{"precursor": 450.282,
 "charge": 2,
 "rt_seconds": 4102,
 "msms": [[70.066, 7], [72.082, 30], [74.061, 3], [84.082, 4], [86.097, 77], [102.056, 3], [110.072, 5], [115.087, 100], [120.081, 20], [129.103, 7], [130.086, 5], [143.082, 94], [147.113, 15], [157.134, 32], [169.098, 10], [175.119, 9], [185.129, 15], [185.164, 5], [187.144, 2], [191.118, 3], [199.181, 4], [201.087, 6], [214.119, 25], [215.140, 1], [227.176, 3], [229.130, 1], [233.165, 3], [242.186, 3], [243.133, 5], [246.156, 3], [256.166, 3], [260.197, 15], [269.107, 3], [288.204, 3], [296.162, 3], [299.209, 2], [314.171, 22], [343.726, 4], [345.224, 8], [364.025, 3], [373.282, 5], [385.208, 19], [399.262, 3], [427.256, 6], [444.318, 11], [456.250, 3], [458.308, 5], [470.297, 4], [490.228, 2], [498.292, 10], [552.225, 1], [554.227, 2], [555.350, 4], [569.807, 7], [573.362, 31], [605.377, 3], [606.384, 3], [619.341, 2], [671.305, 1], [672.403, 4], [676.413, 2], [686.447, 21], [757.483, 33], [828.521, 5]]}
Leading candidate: AAAIEALLK
Probability: 0.99
Modifications: none; Chemical formula: C41H74N10O12; Calculated monoisotopic mass: 898.5488 Da; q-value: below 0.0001; Observed mass: 898.549 Da; Order taken from the database: none
Identified fragments:
ion	m/z
a2	115.09
b2	143.08
L/I immonium	86.10
y7	757.48
internal AI-CO	157.13
y5	573.36
b3	214.12
internal AIE	314.17
y6	686.45
internal AAIE	385.21
y2	260.20
internal AI	185.13
y1	147.11
y4	444.32
y1-H2O	129.10
internal IEAL	427.26
internal EA	201.09
y3	373.28
y8	828.52
y1-NH3	130.09
internal IE	243.13
y5-H2O	555.35
y6²⁺	343.73
internal LL-CO	199.18
K-NH3 immonium	84.08
internal AIE-H2O	296.16
internal LL	227.18
y2-H2O	242.19
internal AAI	256.17
E immonium	102.06
b5	456.25
internal IE-CO	215.14
Looks chimeric with: HMAETVAFLVAR [z=3] - y1 175.12, y2 246.16, b2 269.11, y3 345.22, y4 458.31, y5 605.38, y6 676.41

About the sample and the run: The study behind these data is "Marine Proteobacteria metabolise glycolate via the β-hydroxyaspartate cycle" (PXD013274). The sample was obtained from Paracoccus denitrificans PD1222. Sample details: strain: PD1222; material: cells; time: mid-exponential phase; extract: SDS lysate, tryptic peptides (SP3). The protease used was trypsin. Spectrometer: Q Exactive.